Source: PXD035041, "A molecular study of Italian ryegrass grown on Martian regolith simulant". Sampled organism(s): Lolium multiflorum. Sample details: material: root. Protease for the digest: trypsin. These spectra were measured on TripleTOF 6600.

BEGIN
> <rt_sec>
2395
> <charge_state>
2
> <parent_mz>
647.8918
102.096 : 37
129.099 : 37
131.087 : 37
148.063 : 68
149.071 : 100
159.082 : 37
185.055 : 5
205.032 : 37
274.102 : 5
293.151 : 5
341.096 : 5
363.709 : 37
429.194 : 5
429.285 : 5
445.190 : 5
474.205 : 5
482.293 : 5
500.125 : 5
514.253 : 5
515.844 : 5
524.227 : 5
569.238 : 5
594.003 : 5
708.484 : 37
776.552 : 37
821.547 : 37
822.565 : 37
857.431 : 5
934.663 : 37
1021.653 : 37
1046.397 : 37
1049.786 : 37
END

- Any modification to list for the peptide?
  None.

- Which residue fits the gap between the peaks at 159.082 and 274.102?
  The residue matching the gap of 115.020 is aspartate (D), residue mass 115.027.

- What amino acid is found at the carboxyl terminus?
  The residue is lysine (K).

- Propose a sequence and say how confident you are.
  TGDSLLLLHVVK [99%]

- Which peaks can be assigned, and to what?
  129.10: y1-H2O
159.08: b2
708.48: y6
821.55: y7
934.66: y8
1021.65: y9
274.10: b3
474.21: b5
482.29: y4

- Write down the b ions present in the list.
  b2, b3 and b5.

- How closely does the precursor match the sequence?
  Referenced to the computed m/z of 647.8901, the error is +2.6 ppm.

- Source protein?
  UspA domain-containing protein (QYE76_009977, A0AAD8TSU3), residues 33 to 44.